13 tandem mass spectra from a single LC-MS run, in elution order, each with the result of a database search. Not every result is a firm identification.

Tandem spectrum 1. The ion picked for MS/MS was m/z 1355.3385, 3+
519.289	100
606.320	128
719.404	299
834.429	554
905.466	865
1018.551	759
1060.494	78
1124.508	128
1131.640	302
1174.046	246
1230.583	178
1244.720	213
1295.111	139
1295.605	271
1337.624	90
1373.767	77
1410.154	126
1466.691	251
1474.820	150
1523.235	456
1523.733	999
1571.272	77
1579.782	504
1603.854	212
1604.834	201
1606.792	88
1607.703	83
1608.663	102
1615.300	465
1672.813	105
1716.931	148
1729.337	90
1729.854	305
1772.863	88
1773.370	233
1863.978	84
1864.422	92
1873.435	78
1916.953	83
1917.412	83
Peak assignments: 519.289 -> y5; 606.320 -> y6; 719.404 -> y7; 834.429 -> y8; 905.466 -> y9; 1018.551 -> y10; 1131.640 -> y11; 1244.720 -> y12; 1373.767 -> y13; 1474.820 -> y14; 1603.854 -> y15; 1716.931 -> y16; 1607.703 -> b15; 1124.508 -> b21^2; 1174.046 -> b22^2; 1230.583 -> b23^2; 1295.111 -> b24^2; 1410.154 -> b26^2; 1466.691 -> b27^2; 1523.235 -> b28^2; 1579.782 -> b29^2; 1615.300 -> b30^2; 1672.813 -> b31^2; 1729.337 -> b32^2; 1772.863 -> b33^2; 1571.272 -> b29-NH3^2; 1606.792 -> b30-NH3^2; 1864.422 -> b35-NH3^2; 1295.605 -> b24^2 M+1; 1523.733 -> b28^2 M+1; 1773.370 -> b33^2 M+1
Candidate: GFDDGEITHVHGEVNPVSDLEVIETELLLADLSSLSGR picked at isotope +1
Match confidence: probable
Explained intensity: 88%
Bonds covered: 14 of 37

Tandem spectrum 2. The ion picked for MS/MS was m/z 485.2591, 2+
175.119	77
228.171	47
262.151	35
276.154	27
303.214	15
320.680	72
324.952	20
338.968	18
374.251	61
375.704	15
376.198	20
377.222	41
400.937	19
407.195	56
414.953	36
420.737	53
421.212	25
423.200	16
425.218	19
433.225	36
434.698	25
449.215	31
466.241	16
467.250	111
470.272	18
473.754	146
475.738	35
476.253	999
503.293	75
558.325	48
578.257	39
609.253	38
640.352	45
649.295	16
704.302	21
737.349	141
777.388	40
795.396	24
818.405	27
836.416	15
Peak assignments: 175.119 -> y1; 303.214 -> y2; 374.251 -> y3; 503.293 -> y4; 640.352 -> y5; 320.680 -> y5^2; 377.222 -> y6^2; 420.737 -> y7^2; 795.396 -> b7; 449.215 -> b4-H2O; 578.257 -> b5-H2O; 649.295 -> b6-H2O; 777.388 -> b7-H2O; 476.253 -> prec-H2O^2; 466.241 -> int HEAK
Candidate: Q[+0.9840]SIHEAKR
Match confidence: confident
Explained intensity: 61%
Bonds covered: 7 of 7

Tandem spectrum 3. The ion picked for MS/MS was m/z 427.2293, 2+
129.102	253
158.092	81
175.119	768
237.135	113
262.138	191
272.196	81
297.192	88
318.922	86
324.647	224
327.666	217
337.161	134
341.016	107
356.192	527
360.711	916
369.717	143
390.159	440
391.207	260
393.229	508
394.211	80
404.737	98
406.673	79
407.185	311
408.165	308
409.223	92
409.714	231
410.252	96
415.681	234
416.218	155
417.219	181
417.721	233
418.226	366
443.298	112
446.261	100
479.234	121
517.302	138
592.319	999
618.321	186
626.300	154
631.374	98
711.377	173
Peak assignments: 262.138 -> y2; 446.261 -> y4; 517.302 -> y5; 711.377 -> y7; 356.192 -> y7^2; 337.161 -> b4; 479.234 -> b6; 592.319 -> b7; 360.711 -> b8^2; 418.226 -> prec-H2O^2
Candidate: AAGHAALKD
Match confidence: confident
Explained intensity: 38%
Bonds covered: 6 of 8
Cleavage: one end was not made by the enzyme

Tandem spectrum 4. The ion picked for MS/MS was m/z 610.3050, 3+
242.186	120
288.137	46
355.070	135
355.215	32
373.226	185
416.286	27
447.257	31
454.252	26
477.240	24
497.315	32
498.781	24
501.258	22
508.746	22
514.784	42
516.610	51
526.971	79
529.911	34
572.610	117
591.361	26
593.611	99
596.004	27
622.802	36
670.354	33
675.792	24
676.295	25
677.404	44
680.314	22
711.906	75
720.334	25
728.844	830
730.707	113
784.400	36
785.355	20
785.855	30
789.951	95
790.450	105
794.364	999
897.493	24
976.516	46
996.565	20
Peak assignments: 454.252 -> y4; 508.746 -> y9^2; 622.802 -> y11^2; 680.314 -> y12^2; 728.844 -> y13^2; 794.364 -> y14^2; 529.911 -> y14^3; 572.610 -> y15^3; 242.186 -> b2; 373.226 -> b3; 720.334 -> y13-NH3^2; 785.355 -> y14-H2O^2; 785.855 -> y14-NH3^2; 355.215 -> b3-H2O
Candidate: IKMPDLN[+0.9840]AYDVNHAAR
Match confidence: likely
Not ruled out: IKMPDLNAYDVN[+0.9840]HAAR - unlikely
These differ only in where the modification sits.

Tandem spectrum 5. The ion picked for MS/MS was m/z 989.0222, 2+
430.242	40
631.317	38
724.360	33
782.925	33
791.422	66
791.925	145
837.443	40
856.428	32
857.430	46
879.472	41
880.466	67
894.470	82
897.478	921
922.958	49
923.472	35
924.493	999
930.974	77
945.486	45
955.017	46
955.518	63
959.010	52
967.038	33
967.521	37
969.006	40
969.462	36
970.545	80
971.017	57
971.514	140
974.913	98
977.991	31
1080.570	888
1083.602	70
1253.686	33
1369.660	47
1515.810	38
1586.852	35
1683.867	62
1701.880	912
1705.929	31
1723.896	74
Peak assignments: 724.360 -> y6; 837.443 -> y7; 1080.570 -> y10; 1369.660 -> y13; 1723.896 -> y17; 897.478 -> b9; 1253.686 -> b13; 1515.810 -> b15; 1586.852 -> b16; 1701.880 -> b17; 879.472 -> b9-H2O; 1683.867 -> b17-H2O
Candidate: PRGIALSSDGSVLYVADTR
Match confidence: probable
Explained intensity: 55%
Bonds covered: 8 of 18
Cleavage: one end was not made by the enzyme

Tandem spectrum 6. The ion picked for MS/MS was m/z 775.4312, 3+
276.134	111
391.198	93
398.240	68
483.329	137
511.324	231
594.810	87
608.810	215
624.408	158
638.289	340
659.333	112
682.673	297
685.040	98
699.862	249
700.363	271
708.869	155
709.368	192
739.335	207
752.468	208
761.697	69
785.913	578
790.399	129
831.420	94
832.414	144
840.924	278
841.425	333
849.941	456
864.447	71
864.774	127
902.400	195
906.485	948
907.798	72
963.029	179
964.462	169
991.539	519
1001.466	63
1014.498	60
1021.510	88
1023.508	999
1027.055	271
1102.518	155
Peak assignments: 708.869 -> y13^2; 785.913 -> y15^2; 849.941 -> y16^2; 906.485 -> y17^2; 963.029 -> y18^2; 991.539 -> y19^2; 1027.055 -> y20^2; 685.040 -> y20^3; 398.240 -> b5; 511.324 -> b6; 624.408 -> b7; 752.468 -> b8; 700.363 -> y13-NH3^2; 841.425 -> y16-NH3^2; 483.329 -> a6; 709.368 -> y13^2 M+1
Candidate: LGVAGIIQPGGSIRDEEVLTAAR picked at isotope +2
Match confidence: probable
Explained intensity: 52%
Bonds covered: 7 of 22

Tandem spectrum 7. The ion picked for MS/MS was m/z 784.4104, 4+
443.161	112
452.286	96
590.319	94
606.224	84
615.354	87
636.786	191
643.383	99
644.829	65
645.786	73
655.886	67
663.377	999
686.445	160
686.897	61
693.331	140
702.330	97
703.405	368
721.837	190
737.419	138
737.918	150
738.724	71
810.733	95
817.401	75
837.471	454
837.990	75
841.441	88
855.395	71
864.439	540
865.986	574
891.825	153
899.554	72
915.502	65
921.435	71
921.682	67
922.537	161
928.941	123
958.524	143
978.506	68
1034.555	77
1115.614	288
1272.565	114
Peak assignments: 686.445 -> y6; 899.554 -> y8; 643.383 -> y12^2; 686.897 -> y13^2; 737.419 -> y14^2; 837.471 -> y16^2; 865.986 -> y17^2; 922.537 -> y18^2; 615.354 -> y18^3; 891.825 -> y26^3; 915.502 -> y27^3; 958.524 -> y28^3; 645.786 -> b12^2; 702.330 -> b13^2; 443.161 -> b4-H2O; 606.224 -> b5-H2O; 1272.565 -> b12-H2O; 636.786 -> b12-H2O^2; 693.331 -> b13-H2O^2; 721.837 -> b14-H2O^2; 737.918 -> y14^2 M+1
Candidate: EMEAYGRPGDLAIGLSTSGNSKNVLLALEK picked at isotope +1
Match confidence: probable
Explained intensity: 49%
Bonds covered: 11 of 29

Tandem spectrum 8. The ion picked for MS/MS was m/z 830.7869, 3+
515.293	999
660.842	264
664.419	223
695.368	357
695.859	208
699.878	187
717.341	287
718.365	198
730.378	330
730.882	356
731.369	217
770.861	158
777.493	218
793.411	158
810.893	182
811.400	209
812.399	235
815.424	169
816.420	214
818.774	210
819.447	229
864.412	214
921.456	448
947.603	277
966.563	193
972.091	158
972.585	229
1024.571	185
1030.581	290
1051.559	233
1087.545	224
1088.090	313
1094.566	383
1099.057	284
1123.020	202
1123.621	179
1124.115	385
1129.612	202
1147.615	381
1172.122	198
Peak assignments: nothing assigned
Candidate: unassigned

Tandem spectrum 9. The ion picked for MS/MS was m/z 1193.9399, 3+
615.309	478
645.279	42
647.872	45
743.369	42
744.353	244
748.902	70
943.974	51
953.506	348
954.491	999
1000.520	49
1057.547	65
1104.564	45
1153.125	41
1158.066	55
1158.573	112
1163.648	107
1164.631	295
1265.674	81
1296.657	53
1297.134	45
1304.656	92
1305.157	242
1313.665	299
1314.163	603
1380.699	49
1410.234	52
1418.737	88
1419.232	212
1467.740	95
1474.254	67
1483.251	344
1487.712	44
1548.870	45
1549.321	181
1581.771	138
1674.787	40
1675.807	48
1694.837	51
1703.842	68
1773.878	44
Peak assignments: 615.309 -> y5; 744.353 -> y6; 954.491 -> y8; 1164.631 -> y10; 1265.674 -> y11; 1380.699 -> y12; 1467.740 -> y13; 1581.771 -> y14; 1694.837 -> y15; 1153.125 -> y21^2; 1549.321 -> y28^2; 1158.066 -> b21^2; 1313.665 -> b24^2; 1418.737 -> b26^2; 1483.251 -> b27^2; 1304.656 -> b24-H2O^2; 1305.157 -> b24-NH3^2; 1410.234 -> b26-NH3^2; 1474.254 -> b27-H2O^2; 1158.573 -> b21^2 M+1; 1314.163 -> b24^2 M+1; 1419.232 -> b26^2 M+1
Candidate: SYTMPFYSGLKQNGVVLINSDTPIPLQ[+0.9840]PDEVR
Match confidence: probable
Explained intensity: 79%
Bonds covered: 11 of 31

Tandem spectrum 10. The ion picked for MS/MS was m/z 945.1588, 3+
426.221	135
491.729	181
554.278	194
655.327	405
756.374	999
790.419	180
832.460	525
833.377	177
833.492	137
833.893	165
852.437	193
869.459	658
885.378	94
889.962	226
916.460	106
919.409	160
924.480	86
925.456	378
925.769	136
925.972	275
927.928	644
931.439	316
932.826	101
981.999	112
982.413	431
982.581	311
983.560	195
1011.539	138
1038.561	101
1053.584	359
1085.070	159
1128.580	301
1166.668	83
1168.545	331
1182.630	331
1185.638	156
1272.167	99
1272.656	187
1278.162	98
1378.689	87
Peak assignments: 426.221 -> y3; 554.278 -> y4; 655.327 -> y5; 756.374 -> y6; 869.459 -> y7; 1053.584 -> y9; 1166.668 -> y10; 832.460 -> y15^2; 1011.539 -> y18^2; 1085.070 -> y19^2; 1128.580 -> y20^2; 1278.162 -> y23^2; 1168.545 -> b10; 1378.689 -> b12; 889.962 -> b16^2; 925.456 -> b17^2; 981.999 -> b18^2; 1038.561 -> b19^2; 1272.167 -> b23^2; 852.437 -> y7-NH3; 916.460 -> b17-H2O^2
Candidate: YLADLSFDKDPLTGEIALLTTQHNR picked at isotope +2
Match confidence: confident
Explained intensity: 57%
Bonds covered: 15 of 24

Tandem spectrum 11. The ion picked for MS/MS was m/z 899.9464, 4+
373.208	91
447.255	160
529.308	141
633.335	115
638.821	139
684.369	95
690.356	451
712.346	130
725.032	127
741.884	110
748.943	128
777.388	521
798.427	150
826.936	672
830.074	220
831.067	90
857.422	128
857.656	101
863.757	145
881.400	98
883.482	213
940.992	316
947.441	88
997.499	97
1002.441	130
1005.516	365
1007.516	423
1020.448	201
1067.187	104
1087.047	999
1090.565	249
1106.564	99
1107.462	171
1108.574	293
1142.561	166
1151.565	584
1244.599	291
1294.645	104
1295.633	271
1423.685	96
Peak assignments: 373.208 -> y3; 684.369 -> y12^2; 741.884 -> y13^2; 798.427 -> y14^2; 826.936 -> y15^2; 883.482 -> y16^2; 940.992 -> y17^2; 1005.516 -> y18^2; 1087.047 -> y19^2; 725.032 -> y19^3; 1151.565 -> y20^2; 1244.599 -> y21^2; 830.074 -> y21^3; 863.757 -> y22^3; 1142.561 -> y30^3; 1007.516 -> b10; 1108.574 -> b11; 1294.645 -> b12; 1423.685 -> b13; 712.346 -> b13^2; 638.821 -> b12-H2O^2
Candidate: AVIDHSGVDITWEYEDIGLDCLKEHGTLLPEK picked at isotope +1
Match confidence: probable
Explained intensity: 63%
Bonds covered: 13 of 31

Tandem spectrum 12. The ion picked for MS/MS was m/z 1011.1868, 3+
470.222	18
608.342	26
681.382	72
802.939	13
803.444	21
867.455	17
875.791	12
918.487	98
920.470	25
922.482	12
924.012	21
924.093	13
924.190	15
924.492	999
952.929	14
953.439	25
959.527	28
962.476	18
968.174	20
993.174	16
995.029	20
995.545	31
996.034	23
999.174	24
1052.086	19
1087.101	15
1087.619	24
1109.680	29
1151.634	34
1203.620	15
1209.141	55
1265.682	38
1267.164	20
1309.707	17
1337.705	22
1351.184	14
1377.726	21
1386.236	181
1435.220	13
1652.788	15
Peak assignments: 608.342 -> y6; 1109.680 -> y10; 681.382 -> y12^2; 802.939 -> y14^2; 867.455 -> y15^2; 924.012 -> y16^2; 959.527 -> y17^2; 995.029 -> y18^2; 1087.101 -> y20^2; 1151.634 -> y21^2; 1209.141 -> y22^2; 1265.682 -> y23^2; 1337.705 -> y25^2; 1386.236 -> y26^2; 924.492 -> y26^3; 968.174 -> y27^3; 1377.726 -> y26-NH3^2; 1652.788 -> b16-H2O; 952.929 -> b18-H2O^2; 953.439 -> b18-NH3^2; 1203.620 -> b22-H2O^2; 470.222 -> int PGSLD; 803.444 -> y14^2 M+1
Candidate: Q[+0.9840]MPGSLDQ[+0.9840]ALAALEKDHDFLLKGGVFTK
Match confidence: likely
Not ruled out: QMPGSLDQ[+0.9840]ALAALEKDHDFLLKGGVFTK picked at isotope +1 - unlikely
The 1 Da shift has two readings: isotope or deamidation.

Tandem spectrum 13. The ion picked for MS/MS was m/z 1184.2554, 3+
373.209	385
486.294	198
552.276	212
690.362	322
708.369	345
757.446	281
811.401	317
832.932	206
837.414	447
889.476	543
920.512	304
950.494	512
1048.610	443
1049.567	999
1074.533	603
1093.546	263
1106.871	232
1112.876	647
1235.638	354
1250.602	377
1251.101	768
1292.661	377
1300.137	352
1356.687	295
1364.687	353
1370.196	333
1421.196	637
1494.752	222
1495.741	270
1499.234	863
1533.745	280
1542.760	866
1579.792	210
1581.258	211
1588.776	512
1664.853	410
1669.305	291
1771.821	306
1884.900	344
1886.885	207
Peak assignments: 373.209 -> y3; 486.294 -> y4; 757.446 -> y7; 920.512 -> y8; 1048.610 -> y9; 690.362 -> y12^2; 1494.752 -> y13; 1664.853 -> y15; 832.932 -> y15^2; 889.476 -> y16^2; 1250.602 -> y21^2; 1300.137 -> y22^2; 1356.687 -> y23^2; 1421.196 -> y24^2; 1499.234 -> y26^2; 1542.760 -> y27^2; 1074.533 -> y28^3; 1112.876 -> y29^3; 552.276 -> b5; 708.369 -> b7; 837.414 -> b8; 950.494 -> b9; 1049.567 -> b10; 1235.638 -> b11; 1364.687 -> b12; 1771.821 -> b15; 1884.900 -> b16; 1588.776 -> b28^2; 1533.745 -> y27-H2O^2; 1579.792 -> b28-H2O^2; 1251.101 -> y21^2 M+1
Candidate: VIDHSGVEIVWEYEDIGLDCLDKYGTLLPEK picked at isotope +2
Match confidence: confident
Explained intensity: 84%
Bonds covered: 19 of 30

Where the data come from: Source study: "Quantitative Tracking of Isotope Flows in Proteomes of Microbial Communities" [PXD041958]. Conditions of this sample: organism: acid mine drainage microbial community; material: biofilm; time: time point 0; setting: laboratory bioreactor, 40 °C, aerobic. Proteolysis was carried out with trypsin. Data were collected with CID fragmentation on LTQ Orbitrap Velos.